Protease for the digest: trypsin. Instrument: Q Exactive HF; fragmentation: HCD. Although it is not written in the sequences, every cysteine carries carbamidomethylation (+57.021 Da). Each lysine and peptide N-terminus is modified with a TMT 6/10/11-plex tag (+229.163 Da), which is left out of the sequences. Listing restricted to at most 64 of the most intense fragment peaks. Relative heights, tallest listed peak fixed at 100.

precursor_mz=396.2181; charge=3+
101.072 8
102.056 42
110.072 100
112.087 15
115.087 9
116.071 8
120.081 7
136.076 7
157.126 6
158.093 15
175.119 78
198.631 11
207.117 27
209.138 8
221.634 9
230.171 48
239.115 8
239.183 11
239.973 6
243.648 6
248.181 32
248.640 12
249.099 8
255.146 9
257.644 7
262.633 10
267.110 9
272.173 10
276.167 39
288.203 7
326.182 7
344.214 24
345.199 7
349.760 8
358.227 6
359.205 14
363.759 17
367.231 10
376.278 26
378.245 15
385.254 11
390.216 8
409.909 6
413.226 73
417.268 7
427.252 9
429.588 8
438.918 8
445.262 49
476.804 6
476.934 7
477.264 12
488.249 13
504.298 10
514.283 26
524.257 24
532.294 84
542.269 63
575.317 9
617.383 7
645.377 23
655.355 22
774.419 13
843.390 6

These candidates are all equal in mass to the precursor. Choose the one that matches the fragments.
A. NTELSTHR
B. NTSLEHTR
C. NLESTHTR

B.

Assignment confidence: 0.99
Matched peaks: H immonium at 110.07; b3+ at 532.29; y1+ at 175.12; y3+ at 413.23; y4+ at 542.27; b2+ at 445.26; intact tag at 230.17; E immonium at 102.06; y2+ at 276.17; y3++ at 207.12; b3-H2O+ at 514.28; y4-H2O+ at 524.26; b1+ at 344.21; b4+ at 645.38; y5+ at 655.36; R-NH3 immonium at 112.09; y1-NH3+ at 158.09; b5+ at 774.42; a3+ at 504.30; y4-H2O++ at 262.63; b2-H2O+ at 427.25; int EH at 267.11; precursor-H2O+++ at 390.22; int EH-H2O at 249.10; int HT at 239.12; a4+ at 617.38; a2+ at 417.27